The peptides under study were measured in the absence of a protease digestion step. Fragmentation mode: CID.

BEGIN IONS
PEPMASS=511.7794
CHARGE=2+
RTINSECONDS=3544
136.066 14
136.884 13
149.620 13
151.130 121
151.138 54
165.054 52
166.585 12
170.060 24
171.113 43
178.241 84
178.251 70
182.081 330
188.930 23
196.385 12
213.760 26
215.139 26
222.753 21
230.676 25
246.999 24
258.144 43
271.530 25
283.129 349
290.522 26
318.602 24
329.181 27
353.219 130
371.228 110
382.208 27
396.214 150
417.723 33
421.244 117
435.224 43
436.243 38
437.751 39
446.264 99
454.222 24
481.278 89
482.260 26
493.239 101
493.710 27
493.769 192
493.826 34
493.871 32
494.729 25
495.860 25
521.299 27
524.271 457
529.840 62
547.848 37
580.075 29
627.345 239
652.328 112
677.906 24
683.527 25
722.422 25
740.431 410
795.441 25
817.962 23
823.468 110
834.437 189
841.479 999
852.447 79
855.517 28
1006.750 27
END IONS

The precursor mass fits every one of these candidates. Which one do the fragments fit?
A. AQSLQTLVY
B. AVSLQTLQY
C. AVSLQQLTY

AVSLQQLTY, option C. Count of matched b and y ions: 3 for A, 8 for B and 12 for C.

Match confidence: secure, 99%
Fragment ions: 182.081: y1, 283.129: y2, 396.214: y3, 524.271: y4, 652.328: y5, 852.447: y7, 171.113: b2, 258.144: b3, 371.228: b4, 627.345: b6, 740.431: b7, 841.479: b8, 834.437: y7-H2O, 353.219: b4-H2O, 481.278: b5-H2O, 482.260: b5-NH3, 722.422: b7-H2O, 823.468: b8-H2O, 215.139: int. LT, 329.181: int. SLQ